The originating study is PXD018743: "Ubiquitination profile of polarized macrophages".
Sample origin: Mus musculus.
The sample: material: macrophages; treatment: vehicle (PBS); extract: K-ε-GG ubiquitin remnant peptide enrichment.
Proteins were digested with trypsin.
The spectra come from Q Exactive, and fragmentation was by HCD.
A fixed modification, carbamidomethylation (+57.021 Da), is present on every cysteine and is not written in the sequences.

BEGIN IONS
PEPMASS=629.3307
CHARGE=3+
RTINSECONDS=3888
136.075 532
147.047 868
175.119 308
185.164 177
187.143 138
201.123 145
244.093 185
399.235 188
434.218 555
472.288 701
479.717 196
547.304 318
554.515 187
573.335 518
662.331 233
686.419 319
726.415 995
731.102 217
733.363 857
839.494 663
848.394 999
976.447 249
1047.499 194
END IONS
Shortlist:
1) GK[+114.0429]VVDLLAQDADIVCR [confident]
PTMs: a diglycine remnant of ubiquitin on K2 | Chemical formula: C79H136N24O27S | Bonds covered: 10 of 15 | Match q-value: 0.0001 | Organism: Mus musculus
Interpreted peaks: 175.119: y1+; 434.218: y3+; 547.304: y4+; 662.331: y5+; 733.363: y6+; 848.394: y7+; 976.447: y8+; 1047.499: y9+; 399.235: b3+; 726.415: b6+; 839.494: b7+; 244.093: internal QD